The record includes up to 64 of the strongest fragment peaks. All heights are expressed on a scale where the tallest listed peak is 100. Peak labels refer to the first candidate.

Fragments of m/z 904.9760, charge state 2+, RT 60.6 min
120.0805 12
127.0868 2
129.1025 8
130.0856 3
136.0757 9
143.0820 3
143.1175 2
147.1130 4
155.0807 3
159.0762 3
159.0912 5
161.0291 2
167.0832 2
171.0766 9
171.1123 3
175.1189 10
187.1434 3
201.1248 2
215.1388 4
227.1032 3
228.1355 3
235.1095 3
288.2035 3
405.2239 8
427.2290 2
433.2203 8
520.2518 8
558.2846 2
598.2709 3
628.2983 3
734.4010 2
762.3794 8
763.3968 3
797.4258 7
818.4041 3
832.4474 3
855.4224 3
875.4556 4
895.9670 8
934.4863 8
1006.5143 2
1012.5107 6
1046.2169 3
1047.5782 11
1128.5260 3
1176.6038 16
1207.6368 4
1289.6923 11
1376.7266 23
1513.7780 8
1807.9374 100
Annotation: 120.0805 [immonium F] | 136.0757 [immonium Y] | 155.0807 [a2] | 175.1189 [y1] | 201.1248 [internal-SL] | 288.2035 [y2] | 405.2239 [a4] | 433.2203 [b4] | 520.2518 [b5] | 762.3794 [b7] | 797.4258 [y6] | 875.4556 [b8] | 895.9670 [p-H2O 2+] | 934.4863 [y7] | 1012.5107 [b9] | 1047.5782 [y8] | 1176.6038 [y9] | 1289.6923 [y10] | 1376.7266 [y11] | 1513.7780 [y12]
Proposed sequence: (pyro)-QALHSLELHYQAFLR (0.99)
Modifications: cyclisation to pyroglutamate on the N-terminus
Elemental formula: C84H125N23O22
Mass error: +0.3 ppm
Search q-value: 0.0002
From protein: Plectin (PLEC, Q15149)
Organism: Homo sapiens

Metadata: Sample source (organism): Homo sapiens. The sample: material: laser-microdissected glomeruli (FFPE kidney biopsy). Digestion of the proteins employed trypsin.